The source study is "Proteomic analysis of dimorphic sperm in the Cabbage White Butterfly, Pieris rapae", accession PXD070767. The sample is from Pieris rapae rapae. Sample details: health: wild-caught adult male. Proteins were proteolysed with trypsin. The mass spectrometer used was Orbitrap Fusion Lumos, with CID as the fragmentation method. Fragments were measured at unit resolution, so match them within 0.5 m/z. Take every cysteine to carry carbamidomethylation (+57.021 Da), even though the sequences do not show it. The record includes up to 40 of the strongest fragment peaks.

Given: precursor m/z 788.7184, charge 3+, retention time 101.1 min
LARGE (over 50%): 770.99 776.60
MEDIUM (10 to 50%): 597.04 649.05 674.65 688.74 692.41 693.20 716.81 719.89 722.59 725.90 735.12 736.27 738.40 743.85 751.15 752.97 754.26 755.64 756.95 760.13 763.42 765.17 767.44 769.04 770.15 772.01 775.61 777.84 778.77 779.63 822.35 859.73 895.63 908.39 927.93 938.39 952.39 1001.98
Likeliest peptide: NWGDVETLGNLDAAGEFIVSTR
Conf.: 0.60
Alternative assignments: other 0.40
Precursor neutral mass: 2363.133 Da
Assignments:
  722.59 y6
  908.39 y8
  895.63 b17^2